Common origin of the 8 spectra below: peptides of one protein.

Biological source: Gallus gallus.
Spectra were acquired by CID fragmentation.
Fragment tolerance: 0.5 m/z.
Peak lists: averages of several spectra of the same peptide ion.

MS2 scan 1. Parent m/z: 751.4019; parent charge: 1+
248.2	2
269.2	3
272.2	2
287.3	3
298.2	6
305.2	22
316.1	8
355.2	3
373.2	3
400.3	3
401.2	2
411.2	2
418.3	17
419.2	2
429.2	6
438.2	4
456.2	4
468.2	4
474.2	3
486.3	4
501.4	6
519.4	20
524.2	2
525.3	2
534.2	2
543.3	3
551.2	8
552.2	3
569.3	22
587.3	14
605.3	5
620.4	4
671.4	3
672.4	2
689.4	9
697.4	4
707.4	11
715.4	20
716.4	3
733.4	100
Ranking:
  MTTIGTK (secure, 99%)
Assignments:
y3 305.2
y4 418.3
y4 isotope 419.2
b4-H2O 429.2
b5-H2O 486.3
y5 519.4
b6-H2O 587.3
prec-H2O 733.4

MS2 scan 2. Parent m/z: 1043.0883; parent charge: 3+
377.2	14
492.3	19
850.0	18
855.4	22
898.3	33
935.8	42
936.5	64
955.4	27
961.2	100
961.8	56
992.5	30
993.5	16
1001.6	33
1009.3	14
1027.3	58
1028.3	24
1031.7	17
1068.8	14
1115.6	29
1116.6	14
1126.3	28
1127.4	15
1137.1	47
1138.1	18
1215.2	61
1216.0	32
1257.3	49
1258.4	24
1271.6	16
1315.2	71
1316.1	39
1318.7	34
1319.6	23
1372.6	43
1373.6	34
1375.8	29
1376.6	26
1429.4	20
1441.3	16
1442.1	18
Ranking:
  FVHDSIGVHKEC(+57.02)C(+57.02)EGDMVEC(+57.02)MDDMAR (secure, 99%)
Assignments:
y3 377.2
y4 492.3
b14++ 850.0
b8 855.4
y7 898.3
b16++ 935.8
y24+++ 961.2
b9 992.5
b9 isotope 993.5
b17++ 1001.6
y8-H2O 1009.3
y8 1027.3
y8 isotope 1028.3
y17++ 1068.8
b19++ 1115.6
y9 1126.3
y9 isotope 1127.4
y18++ 1137.1
y20++ 1215.2
y10 1257.3
y10 isotope 1258.4
y21++ 1271.6
y22++ 1315.2
b22++ 1318.7
y11 or y23++ 1372.6
b23++ 1375.8
y12 1429.4
y24++ 1441.3

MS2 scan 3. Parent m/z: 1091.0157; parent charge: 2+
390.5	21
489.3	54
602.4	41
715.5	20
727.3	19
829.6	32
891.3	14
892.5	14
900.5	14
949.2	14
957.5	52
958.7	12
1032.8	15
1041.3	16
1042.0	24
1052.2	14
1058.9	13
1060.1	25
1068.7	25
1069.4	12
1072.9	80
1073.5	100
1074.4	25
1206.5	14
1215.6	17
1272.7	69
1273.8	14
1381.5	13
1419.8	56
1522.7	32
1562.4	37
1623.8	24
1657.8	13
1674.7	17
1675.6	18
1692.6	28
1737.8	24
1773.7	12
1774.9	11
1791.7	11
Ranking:
  QSDINTCFGEEGANLIVQSR (secure, 99%)
Assignments:
y3 390.5
y4 489.3
y5 602.4
y6 715.5
y7 829.6
b8-H2O 891.3
b8-NH3 892.5
y8 900.5
b9-NH3 949.2
y9 957.5
y10-H2O 1068.7
b11-H2O 1206.5
y11 1215.6
y12 1272.7
y12 isotope 1273.8
y13 1419.8
y14 1522.7
y15 1623.8
b16-H2O 1674.7
b16-H2O isotope 1675.6
b16 1692.6
y16 1737.8
b17-H2O 1773.7
b17 1791.7

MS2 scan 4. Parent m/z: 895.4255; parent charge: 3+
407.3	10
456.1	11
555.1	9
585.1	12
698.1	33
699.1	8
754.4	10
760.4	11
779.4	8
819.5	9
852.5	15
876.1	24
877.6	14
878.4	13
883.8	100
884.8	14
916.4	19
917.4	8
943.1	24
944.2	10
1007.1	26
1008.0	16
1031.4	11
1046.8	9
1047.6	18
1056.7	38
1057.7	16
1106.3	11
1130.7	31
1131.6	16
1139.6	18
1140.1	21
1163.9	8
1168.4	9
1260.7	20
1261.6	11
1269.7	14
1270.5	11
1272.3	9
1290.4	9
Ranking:
  ETQDVVKTNC(+57.02)DLLHDHGEADFLK (secure, 99%)
Assignments:
y3 407.3
b4-H2O 456.1
y12++ 698.1
y7 779.4
b15-H2O++ 876.1
y8 916.4
y8 isotope 917.4
y16++ 943.1
y17++ 1007.1
y9 1031.4
b18++ 1046.8
y18++ 1056.7
y19++ 1106.3
b20-H2O++ 1130.7
b20++ 1139.6
y20++ 1163.9
y10 1168.4
b22-H2O++ 1260.7
b22++ 1269.7
b11 1290.4

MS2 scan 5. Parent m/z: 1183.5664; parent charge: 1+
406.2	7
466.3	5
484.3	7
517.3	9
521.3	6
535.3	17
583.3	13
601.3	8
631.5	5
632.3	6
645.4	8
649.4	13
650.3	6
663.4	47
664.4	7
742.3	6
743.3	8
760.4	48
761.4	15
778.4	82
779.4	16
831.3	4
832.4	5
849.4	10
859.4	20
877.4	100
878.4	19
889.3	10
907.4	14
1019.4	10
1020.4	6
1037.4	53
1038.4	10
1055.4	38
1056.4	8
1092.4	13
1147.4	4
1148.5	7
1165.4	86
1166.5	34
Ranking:
  YIEDKEVC(+57.02)K (secure, 99%)
Assignments:
y4-H2O 517.3
b4 521.3
y4 535.3
y5-H2O 645.4
b5 649.4
b5 isotope 650.3
y5 663.4
y5 isotope 664.4
b6-H2O 760.4
b6-H2O isotope 761.4
y6 or b6 778.4
a7 849.4
b7-H2O 859.4
b7 877.4
b7 isotope 878.4
y7 907.4
b8-H2O 1019.4
b8-H2O isotope 1020.4
b8 1037.4
b8 isotope 1038.4

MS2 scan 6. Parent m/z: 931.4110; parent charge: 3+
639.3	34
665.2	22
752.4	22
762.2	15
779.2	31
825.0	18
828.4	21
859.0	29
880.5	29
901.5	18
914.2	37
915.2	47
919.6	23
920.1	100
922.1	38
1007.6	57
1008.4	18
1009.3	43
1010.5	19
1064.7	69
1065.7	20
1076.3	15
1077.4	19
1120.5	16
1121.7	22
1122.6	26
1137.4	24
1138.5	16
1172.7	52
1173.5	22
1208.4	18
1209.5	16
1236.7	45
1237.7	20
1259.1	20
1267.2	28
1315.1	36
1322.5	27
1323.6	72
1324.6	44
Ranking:
  C(+57.02)C(+57.02)KTDNPAEC(+57.02)YANAQEQLNQHIK (secure, 99%)
Assignments:
y5 639.3
b5 665.2
y6 752.4
b6-NH3 762.2
b6 or y13++ 779.2
y21+++ 825.0
b14++ 828.4
y14++ 859.0
y7 880.5
y17++ 1007.6
y8 1009.3
y18++ 1064.7
b9 1076.3
b18++ 1077.4
y9-NH3 1120.5
y9 1137.4
y9 isotope 1138.5
y20++ 1172.7
y10 or a10 1208.4
y21++ 1236.7
b21++ 1267.2
y11 1322.5
b22++ 1323.6

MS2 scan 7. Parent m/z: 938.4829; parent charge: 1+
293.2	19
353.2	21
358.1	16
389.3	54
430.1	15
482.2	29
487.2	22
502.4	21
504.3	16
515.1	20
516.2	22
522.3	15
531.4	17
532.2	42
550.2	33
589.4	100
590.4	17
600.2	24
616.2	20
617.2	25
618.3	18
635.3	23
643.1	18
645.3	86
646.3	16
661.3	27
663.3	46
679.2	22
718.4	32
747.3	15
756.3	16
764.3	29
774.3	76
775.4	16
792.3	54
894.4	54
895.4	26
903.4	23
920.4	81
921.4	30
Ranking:
  GYESLLEK (secure, 99%)
Assignments:
y3 389.3
y4 502.4
a5 522.3
b5-H2O 532.2
b5 550.2
y5 589.4
y5 isotope 590.4
a6 635.3
b6-H2O 645.3
b6-H2O isotope 646.3
b6 663.3
y6 718.4
a7 764.3
b7-H2O 774.3
b7-H2O isotope 775.4
b7 792.3
prec-H2O 920.4

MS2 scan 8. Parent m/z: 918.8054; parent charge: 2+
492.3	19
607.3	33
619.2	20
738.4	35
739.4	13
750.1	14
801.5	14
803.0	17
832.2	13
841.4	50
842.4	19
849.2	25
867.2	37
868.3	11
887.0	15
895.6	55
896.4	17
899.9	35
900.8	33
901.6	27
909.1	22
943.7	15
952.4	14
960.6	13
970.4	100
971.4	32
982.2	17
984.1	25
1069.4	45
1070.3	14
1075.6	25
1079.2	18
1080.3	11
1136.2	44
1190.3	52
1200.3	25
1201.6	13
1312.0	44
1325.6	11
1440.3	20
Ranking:
  ECCEGDMVECMDDMAR (secure, 99%)
Assignments:
y4 492.3
y5 607.3
b6-H2O 619.2
y6 738.4
y6 isotope 739.4
b7-H2O 750.1
y14++ 803.0
y7 841.4
y7 isotope 842.4
b8-H2O 849.2
b8 867.2
b8 isotope 868.3
y8-H2O 952.4
y8 970.4
y8 isotope 971.4
y9 1069.4
y9 isotope 1070.3
y10 1200.3

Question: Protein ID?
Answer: Albumin (ALB, P19121).

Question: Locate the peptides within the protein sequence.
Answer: FVHDSIGVHKECCEGDMVECMDDMAR (262-287), ECCEGDMVECMDDMAR (272-287), YIEDKEVCK (337-345), GYESLLEK (380-387), CCKTDNPAECYANAQEQLNQHIK (388-410), ETQDVVKTNCDLLHDHGEADFLK (411-433), MTTIGTK (458-464), QSDINTCFGEEGANLIVQSR (589-608).

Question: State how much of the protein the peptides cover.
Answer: 19% of the protein: 116 of 615 residues.